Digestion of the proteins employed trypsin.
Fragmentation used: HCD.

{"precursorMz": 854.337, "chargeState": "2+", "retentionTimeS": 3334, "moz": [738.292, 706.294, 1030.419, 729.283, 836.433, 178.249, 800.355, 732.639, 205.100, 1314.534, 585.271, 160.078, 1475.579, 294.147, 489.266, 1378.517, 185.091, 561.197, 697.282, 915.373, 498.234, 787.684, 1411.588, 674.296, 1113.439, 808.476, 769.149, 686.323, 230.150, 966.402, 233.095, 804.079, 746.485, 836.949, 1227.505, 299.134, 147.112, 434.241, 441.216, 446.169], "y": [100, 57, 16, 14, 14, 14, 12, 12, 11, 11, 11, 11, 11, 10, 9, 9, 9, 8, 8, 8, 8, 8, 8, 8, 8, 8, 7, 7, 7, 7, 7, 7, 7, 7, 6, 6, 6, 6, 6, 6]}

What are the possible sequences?
- MTPSNM[Oxidation]DDNTSGFM[Oxidation]K - very strong

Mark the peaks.
mz,ion
147.11,y(1)
185.09,int. PS
205.10,a(2)
230.15,y(2)-CH4SO
233.10,b(2)
294.15,y(2)
299.13,int. PSN
434.24,y(4)-CH4SO
441.22,y(3)
446.17,int. PSNM[Oxidation]
498.23,y(4)
561.20,int. PSNM[Oxidation]D
585.27,y(5)
686.32,y(6)
706.29,y(13)-CH4SO^2+
729.28,y(13)-H2O^2+
738.29,y(13)^2+
800.36,y(7)
915.37,y(8)
1030.42,y(9)
1378.52,y(12)
1475.58,y(13)